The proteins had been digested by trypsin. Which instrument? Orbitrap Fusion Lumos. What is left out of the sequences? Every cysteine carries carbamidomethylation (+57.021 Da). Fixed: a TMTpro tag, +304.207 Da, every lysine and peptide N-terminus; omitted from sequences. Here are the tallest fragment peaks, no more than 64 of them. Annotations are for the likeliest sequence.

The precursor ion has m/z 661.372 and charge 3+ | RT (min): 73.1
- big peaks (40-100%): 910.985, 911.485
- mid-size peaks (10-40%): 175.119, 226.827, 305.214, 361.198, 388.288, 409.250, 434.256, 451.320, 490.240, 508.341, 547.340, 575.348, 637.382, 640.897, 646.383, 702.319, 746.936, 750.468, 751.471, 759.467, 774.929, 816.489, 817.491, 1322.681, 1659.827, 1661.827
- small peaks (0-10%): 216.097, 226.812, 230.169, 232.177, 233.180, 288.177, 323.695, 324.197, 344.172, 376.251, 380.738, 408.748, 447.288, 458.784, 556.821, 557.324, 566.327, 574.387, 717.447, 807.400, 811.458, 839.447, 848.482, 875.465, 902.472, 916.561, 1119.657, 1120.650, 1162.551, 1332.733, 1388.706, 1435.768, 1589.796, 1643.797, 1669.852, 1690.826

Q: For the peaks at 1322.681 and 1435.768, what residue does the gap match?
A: Observed difference: 113.087. Matching residue: leucine or isoleucine (L/I). Residue mass: 113.084.

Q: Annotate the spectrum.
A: 175.119 y1 | 361.198 y2 | 490.240 y3 | 702.319 y5 | 1322.681 y8 | 1435.768 y9 | 774.929 y10(2+) | 434.256 b1 | 547.340 b2 | 717.447 b4 | 848.482 b5 | 640.897 b6(2+) | 746.936 b8(2+) | 811.458 b9(2+) | 344.172 y2-NH3 | 305.214 intact tag

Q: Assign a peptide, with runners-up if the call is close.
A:
- ELLGMKPDEWR	99%
Looks chimeric with: AAQALGVNTVLEGK (3+, m/z 660.40): 447.288 b2 | 451.320 y1 | 508.341 y2 | 575.348 b3 | 637.382 y3 | 646.383 b4 | 750.468 y4 | 759.467 b5 | 816.489 b6